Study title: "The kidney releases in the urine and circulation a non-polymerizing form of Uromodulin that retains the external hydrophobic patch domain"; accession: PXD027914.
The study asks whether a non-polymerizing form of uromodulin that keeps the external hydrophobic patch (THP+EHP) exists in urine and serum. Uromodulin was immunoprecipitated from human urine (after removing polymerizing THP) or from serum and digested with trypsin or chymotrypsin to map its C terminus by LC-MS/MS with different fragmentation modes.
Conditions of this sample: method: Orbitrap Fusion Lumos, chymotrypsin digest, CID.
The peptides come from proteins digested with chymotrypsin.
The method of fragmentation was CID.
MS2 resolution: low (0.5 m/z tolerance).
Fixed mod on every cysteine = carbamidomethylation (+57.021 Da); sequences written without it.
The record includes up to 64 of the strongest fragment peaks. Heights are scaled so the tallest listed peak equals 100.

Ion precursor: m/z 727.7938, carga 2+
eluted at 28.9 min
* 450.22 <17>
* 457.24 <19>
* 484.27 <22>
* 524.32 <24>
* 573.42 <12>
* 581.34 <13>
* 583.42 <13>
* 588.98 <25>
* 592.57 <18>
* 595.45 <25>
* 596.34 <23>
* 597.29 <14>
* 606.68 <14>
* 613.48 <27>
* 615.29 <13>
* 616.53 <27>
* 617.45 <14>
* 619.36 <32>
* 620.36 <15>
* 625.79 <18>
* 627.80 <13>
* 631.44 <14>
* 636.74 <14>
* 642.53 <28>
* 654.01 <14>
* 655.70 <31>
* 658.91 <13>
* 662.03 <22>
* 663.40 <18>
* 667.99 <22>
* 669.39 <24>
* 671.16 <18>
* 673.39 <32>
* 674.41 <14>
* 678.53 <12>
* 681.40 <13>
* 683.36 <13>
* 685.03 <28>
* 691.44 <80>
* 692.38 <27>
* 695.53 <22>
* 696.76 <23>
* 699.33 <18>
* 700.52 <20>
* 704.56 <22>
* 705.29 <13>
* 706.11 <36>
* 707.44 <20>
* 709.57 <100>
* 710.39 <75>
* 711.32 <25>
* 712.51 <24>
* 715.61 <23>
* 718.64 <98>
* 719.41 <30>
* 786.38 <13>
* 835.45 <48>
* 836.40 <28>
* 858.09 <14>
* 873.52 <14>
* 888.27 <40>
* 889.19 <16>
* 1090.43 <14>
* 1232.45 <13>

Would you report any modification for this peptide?
Negative.

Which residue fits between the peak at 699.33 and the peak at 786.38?
The peaks are 87.05 apart, matching serine (S) with residue mass 87.03.

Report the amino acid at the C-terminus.
W, that is, tryptophan.

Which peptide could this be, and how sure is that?
EIRDQGSCGSCW
Estimated probability: 0.99

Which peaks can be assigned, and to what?
  663.40 y11++
  669.39 y5
  681.40 b6-H2O
  699.33 b6
  718.64 prec-H2O++
  786.38 b7
  1090.43 b10
  1232.45 b11-H2O

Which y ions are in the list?
y5 and y11.

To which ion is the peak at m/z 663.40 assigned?
The peak at m/z 663.40 comes from y11++, that is, the last 11 residues (IRDQGSCGSCW), charge 2+.